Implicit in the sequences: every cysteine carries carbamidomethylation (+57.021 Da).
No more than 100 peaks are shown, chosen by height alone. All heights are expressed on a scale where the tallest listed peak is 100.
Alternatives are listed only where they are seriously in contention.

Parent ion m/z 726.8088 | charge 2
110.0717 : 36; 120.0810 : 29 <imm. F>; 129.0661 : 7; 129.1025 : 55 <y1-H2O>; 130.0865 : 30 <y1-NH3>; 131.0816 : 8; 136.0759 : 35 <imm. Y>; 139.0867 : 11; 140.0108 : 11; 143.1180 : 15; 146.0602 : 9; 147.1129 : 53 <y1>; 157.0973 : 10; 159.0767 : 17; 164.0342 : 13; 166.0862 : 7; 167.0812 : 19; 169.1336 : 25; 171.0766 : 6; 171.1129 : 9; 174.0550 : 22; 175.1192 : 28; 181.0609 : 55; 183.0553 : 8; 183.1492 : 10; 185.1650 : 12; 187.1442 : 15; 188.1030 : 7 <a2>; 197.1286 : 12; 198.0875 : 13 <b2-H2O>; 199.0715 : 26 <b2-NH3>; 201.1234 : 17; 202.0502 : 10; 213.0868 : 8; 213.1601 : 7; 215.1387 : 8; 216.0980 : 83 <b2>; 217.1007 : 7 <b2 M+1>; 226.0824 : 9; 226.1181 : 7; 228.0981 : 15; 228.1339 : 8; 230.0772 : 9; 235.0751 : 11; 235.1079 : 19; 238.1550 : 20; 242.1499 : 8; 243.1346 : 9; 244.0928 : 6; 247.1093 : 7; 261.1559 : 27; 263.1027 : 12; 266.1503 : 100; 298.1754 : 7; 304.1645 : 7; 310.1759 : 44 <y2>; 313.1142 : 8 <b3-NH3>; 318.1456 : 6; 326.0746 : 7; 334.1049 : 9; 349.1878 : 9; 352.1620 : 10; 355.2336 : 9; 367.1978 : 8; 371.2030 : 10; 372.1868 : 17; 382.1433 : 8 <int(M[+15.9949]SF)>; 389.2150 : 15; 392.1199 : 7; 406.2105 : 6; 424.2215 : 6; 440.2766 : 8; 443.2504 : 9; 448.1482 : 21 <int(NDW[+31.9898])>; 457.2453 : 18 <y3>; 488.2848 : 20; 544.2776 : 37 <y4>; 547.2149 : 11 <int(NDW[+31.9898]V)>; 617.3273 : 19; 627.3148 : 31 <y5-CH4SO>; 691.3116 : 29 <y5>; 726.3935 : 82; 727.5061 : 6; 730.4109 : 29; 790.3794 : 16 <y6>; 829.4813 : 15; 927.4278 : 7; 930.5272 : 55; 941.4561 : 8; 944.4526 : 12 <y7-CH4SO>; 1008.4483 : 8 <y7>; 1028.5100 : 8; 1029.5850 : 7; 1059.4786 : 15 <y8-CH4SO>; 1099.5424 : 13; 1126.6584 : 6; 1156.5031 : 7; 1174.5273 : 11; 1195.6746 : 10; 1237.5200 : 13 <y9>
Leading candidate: SQNDW[+31.9898]VM[+15.9949]SFYK
P(correct): 90%
Formula: C64H89N15O22S
Mass error: +0.2 ppm
Bonds covered: 8 of 10
Precursor neutral mass: 1451.603 Da
Stretches of unproven order: S1-Q2, N3-D4

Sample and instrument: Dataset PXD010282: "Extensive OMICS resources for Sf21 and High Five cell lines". Species in the dataset: Spodoptera frugiperda and Trichoplusia ni. Sample conditions: strain: Sf21; material: cells; extract: tryptic peptides, high pH reversed-phase prefractionated; method: MaxQuant Andromeda peak list, HCD FTMS. The protease used was trypsin. The software merged each recognised isotope cluster into one peak at charge 1.